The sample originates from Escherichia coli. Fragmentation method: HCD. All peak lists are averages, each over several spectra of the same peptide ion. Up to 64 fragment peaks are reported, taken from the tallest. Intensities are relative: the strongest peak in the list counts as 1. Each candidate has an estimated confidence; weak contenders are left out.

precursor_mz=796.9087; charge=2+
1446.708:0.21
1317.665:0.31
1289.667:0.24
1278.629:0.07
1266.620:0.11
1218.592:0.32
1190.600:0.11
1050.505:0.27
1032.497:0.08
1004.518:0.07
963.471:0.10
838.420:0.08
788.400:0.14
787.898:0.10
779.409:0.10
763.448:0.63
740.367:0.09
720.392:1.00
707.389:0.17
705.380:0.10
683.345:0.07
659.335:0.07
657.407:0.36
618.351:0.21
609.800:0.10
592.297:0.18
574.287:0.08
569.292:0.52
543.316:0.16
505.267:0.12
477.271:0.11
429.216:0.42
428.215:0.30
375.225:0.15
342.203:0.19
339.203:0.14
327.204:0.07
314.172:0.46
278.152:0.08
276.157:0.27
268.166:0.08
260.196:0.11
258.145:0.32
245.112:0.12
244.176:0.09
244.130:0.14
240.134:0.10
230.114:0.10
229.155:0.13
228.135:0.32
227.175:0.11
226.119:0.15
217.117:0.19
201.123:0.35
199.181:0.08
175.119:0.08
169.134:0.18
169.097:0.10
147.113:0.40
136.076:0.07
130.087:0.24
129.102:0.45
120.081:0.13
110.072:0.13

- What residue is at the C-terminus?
  K, that is, lysine.

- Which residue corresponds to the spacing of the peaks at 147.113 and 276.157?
  With a residue mass of 129.043, glutamate (E) matches the gap of 129.044.

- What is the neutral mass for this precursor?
  Result 1591.803 Da; calc: (m/z − 1.00728) × 2.

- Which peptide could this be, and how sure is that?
  - INVFDRSMSPAVEK, probability 99%

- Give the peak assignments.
  120.081 imm F | 129.102 y1-H2O | 130.087 y1-NH3 | 147.113 y1 | 228.135 b2 | 258.145 y2-H2O | 268.166 PAV internal | 276.157 y2 | 327.204 b3 | 375.225 y3 | 543.316 y5 | 574.287 b10++ | 609.800 b11++ | 659.335 b12++ | 683.345 y12++ | 740.367 y13++ | 787.898 prec-H2O++ | 788.400 prec-NH3++ | 963.471 b8 | 1004.518 y9 | 1032.497 b9-H2O | 1050.505 b9 | 1190.600 a11 | 1218.592 b11 | 1266.620 y11 | 1289.667 a12 | 1317.665 b12 | 1446.708 b13

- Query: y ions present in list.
  y1, y2, y3, y5, y9, y11, y12 and y13.

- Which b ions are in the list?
  b2, b3, b8, b9, b10, b11, b12 and b13.

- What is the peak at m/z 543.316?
  m/z 543.316: y5, the last 5 residues (PAVEK), charge 1+.

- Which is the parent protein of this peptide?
  Ribosome-recycling factor (frr, P0A805), residues 67 to 80.